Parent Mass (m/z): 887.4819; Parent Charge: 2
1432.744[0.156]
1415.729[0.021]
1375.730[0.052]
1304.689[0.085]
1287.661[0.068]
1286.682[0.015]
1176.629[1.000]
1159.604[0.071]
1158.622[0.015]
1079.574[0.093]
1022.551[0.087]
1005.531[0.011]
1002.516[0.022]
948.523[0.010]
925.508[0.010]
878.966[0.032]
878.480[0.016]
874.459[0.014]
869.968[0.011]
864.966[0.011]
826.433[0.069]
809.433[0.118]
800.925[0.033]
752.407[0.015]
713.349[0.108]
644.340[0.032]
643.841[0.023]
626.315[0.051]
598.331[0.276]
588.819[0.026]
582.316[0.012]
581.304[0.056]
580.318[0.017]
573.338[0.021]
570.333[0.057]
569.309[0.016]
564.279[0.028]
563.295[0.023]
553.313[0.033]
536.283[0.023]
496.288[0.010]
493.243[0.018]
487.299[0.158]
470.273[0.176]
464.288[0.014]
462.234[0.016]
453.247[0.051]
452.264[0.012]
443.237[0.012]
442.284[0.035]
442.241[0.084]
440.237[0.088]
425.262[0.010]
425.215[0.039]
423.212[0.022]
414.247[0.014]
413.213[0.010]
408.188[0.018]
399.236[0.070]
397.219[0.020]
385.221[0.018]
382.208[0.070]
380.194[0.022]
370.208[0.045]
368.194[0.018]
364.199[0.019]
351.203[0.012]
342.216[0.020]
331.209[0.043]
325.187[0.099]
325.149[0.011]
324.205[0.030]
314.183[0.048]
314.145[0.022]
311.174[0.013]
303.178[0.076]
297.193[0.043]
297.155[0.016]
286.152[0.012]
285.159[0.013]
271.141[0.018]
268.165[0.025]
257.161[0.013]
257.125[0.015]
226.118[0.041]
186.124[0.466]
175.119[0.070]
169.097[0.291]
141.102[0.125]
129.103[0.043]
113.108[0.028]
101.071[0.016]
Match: GVK[Carbamidomethyl]GAQPGPVLSWHQR
Posterior probability: 0.85
Alternative assignments: another sequence or form (confidence 0.15)
PTMs: carbamidomethylation on K3; Monoisotopic mass: 1772.9434 Da; Error: +3.3 ppm; Share of listed intensity explained: 68%; Cleavages seen: 14 of 15; Order not fixed by the main ion series: G1-V2
Interpreted peaks: 1176.63 y10, 598.33 b6, 470.27 b5, 1432.74 y13, 809.43 y14 2+, 713.35 y5, 325.19 b3-NH3, 1079.57 y9, 440.24 y3, 1022.55 y8, 1304.69 y11, 442.24 K[Carbamidomethyl]GAQ internal, 303.18 y2, 1159.60 y10-NH3, 175.12 y1, 382.21 b4-NH3, 399.24 b4, 826.43 y6, 1287.66 y11-NH3, 570.33 a6, 581.30 b6-NH3, 1375.73 y12, 453.25 b5-NH3, 626.32 y4, 314.18 K[Carbamidomethyl]GA internal, 129.10 a2, 226.12 QP internal, 800.93 y14-NH3 2+, 878.97 prec-NH3 2+, 644.34 y11-NH3 2+, 324.21 b3-H2O, 588.82 y10 2+, 643.84 y11-H2O 2+, 423.21 y3-NH3, 380.19 QPGP internal, 1415.73 y13-NH3, 342.22 b3, 368.19 b8-NH3 2+, 580.32 b6-H2O, 878.48 prec-H2O 2+, 101.07 immonium Q, 297.16 AQP internal, 257.13 GAQ internal, 752.41 b8, 1158.62 y10-H2O, 1286.68 y11-H2O, 464.29 PGPVL internal, 351.20 PGPV internal, 452.26 b5-H2O, 286.15 y2-NH3, 1005.53 y8-NH3, 948.52 b10, 925.51 y7

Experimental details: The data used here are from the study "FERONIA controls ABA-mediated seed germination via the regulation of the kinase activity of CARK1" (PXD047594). Sample from Arabidopsis thaliana. Recorded for this sample: material: immunoprecipitated protein; extract: immunoprecipitation, tryptic digest. The protease here was trypsin. Measured on Q Exactive HF (HCD).